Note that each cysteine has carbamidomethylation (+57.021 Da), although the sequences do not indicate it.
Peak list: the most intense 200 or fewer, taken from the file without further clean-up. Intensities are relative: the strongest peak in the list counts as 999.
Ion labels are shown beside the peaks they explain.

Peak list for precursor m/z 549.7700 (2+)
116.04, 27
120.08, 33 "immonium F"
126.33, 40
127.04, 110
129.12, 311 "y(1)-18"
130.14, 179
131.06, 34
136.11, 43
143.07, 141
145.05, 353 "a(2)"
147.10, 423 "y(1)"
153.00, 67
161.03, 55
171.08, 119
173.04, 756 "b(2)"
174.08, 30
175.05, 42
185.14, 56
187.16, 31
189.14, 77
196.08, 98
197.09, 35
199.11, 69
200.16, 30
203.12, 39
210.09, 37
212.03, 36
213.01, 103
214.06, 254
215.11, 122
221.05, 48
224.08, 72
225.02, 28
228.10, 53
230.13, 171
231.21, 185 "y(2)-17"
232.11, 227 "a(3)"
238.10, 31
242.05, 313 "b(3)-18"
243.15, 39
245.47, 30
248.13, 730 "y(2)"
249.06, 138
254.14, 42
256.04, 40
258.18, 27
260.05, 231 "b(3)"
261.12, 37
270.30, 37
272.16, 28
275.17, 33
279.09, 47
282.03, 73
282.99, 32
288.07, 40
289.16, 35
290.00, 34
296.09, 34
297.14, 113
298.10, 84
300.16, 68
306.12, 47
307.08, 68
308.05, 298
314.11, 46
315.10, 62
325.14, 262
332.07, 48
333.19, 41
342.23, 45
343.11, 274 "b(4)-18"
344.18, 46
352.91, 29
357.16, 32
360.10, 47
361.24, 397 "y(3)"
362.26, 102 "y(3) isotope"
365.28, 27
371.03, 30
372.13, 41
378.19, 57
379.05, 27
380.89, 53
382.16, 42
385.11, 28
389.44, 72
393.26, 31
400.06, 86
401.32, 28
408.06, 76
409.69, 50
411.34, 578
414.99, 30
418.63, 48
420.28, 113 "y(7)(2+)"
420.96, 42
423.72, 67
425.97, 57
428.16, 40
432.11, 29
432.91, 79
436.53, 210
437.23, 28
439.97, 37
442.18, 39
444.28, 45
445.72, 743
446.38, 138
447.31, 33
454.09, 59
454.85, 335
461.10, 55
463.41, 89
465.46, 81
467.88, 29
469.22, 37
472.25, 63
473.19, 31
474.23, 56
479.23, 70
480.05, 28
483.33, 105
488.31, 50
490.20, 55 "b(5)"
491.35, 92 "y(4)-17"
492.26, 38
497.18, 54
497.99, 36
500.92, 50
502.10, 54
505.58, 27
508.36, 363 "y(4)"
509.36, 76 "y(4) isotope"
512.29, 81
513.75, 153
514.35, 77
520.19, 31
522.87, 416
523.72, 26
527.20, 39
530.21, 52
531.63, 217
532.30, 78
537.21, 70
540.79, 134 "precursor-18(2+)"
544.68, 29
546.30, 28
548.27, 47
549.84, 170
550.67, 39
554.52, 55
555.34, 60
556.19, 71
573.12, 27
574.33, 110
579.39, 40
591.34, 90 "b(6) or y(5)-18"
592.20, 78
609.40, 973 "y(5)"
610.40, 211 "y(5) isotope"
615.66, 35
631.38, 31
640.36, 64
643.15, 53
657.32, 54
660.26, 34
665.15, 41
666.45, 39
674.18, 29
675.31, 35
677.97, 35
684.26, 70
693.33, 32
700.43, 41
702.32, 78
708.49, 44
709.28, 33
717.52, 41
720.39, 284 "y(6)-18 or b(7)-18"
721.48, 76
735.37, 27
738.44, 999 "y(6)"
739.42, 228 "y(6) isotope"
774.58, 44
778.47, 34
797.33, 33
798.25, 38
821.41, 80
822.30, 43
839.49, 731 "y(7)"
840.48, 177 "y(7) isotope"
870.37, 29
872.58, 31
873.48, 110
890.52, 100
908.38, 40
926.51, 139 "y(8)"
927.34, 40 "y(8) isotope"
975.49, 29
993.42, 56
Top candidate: DGSTETFLTK (almost certain, 99%)
Modifications: none | Chemical formula: C47H75N11O19 | Explained intensity: 43% | Bond coverage: 8 of 9 | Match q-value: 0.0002 | Measured neutral mass: 1097.525 Da

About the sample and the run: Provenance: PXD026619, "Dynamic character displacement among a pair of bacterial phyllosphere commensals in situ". Organisms in this study: Rhizobium sp. Leaf68 and Sphingomonas sp. Leaf257. Digestion: trypsin. Spectra from Orbitrap Fusion, fragmentation method HCD. Fragment m/z values are accurate only to about 0.5.